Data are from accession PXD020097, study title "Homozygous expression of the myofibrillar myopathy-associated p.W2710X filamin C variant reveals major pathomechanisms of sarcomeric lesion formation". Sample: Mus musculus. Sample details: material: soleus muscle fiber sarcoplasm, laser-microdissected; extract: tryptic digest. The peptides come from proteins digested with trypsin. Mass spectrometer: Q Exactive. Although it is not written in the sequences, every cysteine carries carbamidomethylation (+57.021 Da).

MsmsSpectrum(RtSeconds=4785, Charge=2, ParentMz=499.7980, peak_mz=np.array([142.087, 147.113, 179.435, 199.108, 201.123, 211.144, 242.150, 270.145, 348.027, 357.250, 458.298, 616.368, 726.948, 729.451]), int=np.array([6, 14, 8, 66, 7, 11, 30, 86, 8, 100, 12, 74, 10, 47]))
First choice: (+27.99)-IGALSATPLK
Posterior probability: 90%
Runners-up: none close
Theoretical neutral mass: 997.5808 Da
Bonds covered: 7 of 9
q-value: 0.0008
Protein's organism: Mus musculus
Residues whose order the peaks leave open: S5-A6, P8-L9
Ions assigned: 142.087: b1, 147.113: y1, 199.108: b2, 201.123: internal LS, 211.144: internal PL, 242.150: a3, 270.145: b3, 357.250: y3, 458.298: y4, 616.368: y6, 729.451: y7